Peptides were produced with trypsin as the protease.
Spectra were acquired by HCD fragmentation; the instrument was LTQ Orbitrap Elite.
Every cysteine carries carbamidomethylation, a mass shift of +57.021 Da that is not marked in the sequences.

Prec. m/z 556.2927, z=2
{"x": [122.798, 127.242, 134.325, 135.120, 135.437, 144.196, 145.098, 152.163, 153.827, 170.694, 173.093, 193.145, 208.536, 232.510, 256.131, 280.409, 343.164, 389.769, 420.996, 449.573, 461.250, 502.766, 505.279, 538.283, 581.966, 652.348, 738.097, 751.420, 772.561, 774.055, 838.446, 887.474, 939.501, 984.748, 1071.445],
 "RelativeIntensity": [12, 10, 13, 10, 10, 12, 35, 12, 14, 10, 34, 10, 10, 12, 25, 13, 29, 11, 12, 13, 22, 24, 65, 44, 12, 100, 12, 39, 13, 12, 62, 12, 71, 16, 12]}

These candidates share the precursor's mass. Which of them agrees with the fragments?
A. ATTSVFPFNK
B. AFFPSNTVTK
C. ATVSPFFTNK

ATTSVFPFNK, choice A. How many b and y ions match? 6 for A, 0 for B and 2 for C.

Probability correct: 99%
Labelled peaks: 145.098: a2+, 173.093: b2+, 256.131: b3-H2O+, 343.164: b4-H2O+, 461.250: y8-H2O++, 505.279: y4+, 652.348: y5+, 751.420: y6+, 838.446: y7+, 939.501: y8+